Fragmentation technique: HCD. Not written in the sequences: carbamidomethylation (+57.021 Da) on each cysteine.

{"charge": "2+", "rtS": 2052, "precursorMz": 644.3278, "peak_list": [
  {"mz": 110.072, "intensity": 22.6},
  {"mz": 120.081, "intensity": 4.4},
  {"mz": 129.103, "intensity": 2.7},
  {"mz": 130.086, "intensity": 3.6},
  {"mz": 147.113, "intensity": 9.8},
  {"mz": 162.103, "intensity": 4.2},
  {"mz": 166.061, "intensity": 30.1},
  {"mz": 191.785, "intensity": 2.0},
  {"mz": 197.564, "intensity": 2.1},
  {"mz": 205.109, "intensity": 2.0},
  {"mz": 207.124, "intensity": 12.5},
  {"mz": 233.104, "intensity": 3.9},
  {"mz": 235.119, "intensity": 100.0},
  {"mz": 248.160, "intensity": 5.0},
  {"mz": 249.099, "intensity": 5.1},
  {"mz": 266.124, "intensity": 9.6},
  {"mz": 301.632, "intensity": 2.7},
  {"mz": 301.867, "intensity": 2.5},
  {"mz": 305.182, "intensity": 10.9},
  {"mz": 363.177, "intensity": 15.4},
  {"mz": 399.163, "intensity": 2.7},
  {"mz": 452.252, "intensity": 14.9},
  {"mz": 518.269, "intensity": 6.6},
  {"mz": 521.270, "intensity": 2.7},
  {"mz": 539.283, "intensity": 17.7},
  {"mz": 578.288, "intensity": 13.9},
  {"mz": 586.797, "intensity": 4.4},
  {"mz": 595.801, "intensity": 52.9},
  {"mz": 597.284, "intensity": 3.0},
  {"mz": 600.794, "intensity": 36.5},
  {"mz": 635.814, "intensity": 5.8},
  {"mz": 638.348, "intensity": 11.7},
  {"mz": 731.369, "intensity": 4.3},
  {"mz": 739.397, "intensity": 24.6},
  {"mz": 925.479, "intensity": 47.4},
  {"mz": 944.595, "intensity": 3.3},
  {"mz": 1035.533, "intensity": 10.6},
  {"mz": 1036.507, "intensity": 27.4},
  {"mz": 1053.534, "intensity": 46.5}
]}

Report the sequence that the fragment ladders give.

The precursor has m/z 644.3278 and charge 2+, which gives a neutral mass of 1286.641 Da.

y-ion ladder, read starting at the C-terminus, from H2O plus a proton (19.018):
y1 147.113: +128.095 = K
y2 248.160: +101.047 = T
y3 305.182: +57.022 = G
y4 452.252: +147.070 = F
y5 539.283: +87.031 = S
y6 638.348: +99.065 = V
y7 739.397: +101.049 = T
y8 925.479: +186.082 = W
y9 1053.534: +128.055 = Q
Gap from the last y ion to MH+: 234.11 = tentatively A + Y, or F + S, or H + P, order unknown

b ions, from the N-terminus, starting at a proton (1.007):
b2 235.119: +234.112 = tentatively A + Y, or F + S, or H + P, order unknown
b3 363.177: +128.058 = Q

Result: [234.112]QWTVSFGTK, incomplete where a mass is shown.

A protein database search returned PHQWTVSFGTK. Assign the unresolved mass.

Gap 234.112 -> PH (234.112)
Its calculated mass is 1286.641 Da, and the precursor gives 1286.641.

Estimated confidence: 99%
Assignments: 235.119 [b2+]; 595.801 [y10++]; 925.479 [y8+]; 1053.534 [y9+]; 1036.507 [y9-NH3+]; 739.397 [y7+]; 110.072 [immonium H]; 539.283 [y5+]; 363.177 [b3+]; 452.252 [y4+]; 207.124 [a2+]; 638.348 [y6+]; 305.182 [y3+]; 1035.533 [y9-H2O+]; 147.113 [y1+]; 266.124 [internal HQ]; 518.269 [y9-H2O++]; 635.814 [precursor-NH3++]; 248.160 [y2+]; 120.081 [immonium F]; 586.797 [y10-H2O++]; 731.369 [b6-H2O+]; 130.086 [y1-NH3+]; 521.270 [y5-H2O+]; 129.103 [y1-H2O+]